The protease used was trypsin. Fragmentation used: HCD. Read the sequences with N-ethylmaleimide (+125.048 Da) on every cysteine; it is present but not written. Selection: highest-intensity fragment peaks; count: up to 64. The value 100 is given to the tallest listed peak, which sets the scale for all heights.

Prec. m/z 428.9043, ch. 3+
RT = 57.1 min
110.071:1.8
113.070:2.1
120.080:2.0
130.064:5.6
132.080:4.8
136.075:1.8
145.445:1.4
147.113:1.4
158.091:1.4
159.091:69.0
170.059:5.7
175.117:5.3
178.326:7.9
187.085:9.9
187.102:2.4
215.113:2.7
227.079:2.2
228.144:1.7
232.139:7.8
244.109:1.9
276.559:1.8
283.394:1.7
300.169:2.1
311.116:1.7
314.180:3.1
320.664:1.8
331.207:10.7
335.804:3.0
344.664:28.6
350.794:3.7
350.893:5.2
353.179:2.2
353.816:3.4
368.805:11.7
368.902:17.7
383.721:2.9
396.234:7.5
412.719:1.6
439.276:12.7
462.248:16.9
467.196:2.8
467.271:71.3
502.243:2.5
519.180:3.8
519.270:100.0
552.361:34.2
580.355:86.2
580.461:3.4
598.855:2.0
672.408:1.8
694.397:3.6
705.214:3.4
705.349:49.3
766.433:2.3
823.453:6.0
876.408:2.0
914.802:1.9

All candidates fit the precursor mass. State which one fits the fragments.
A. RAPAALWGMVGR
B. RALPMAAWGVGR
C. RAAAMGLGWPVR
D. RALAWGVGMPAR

A, which is RAPAALWGMVGR. How many b and y ions does each candidate match? 14 for A, 4 for B, 2 for C and 2 for D.

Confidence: very high, 99%
Interpreted peaks: 158.091: y_1-NH3 | 159.091: immonium W | 175.117: y_1 | 215.113: y_2-NH3 | 228.144: b_2 | 232.139: y_2 | 244.109: internal WG | 300.169: internal LW | 314.180: y_3-NH3 | 331.207: y_3 | 344.664: y_6-NH3++ | 353.179: y_6++ | 383.721: b_7++ | 396.234: b_4 | 439.276: a_5 | 462.248: y_4 | 467.271: b_5 | 502.243: y_5-NH3 | 519.270: y_5 | 552.361: a_6 | 580.355: b_6 | 705.349: y_6 | 766.433: b_7 | 823.453: b_8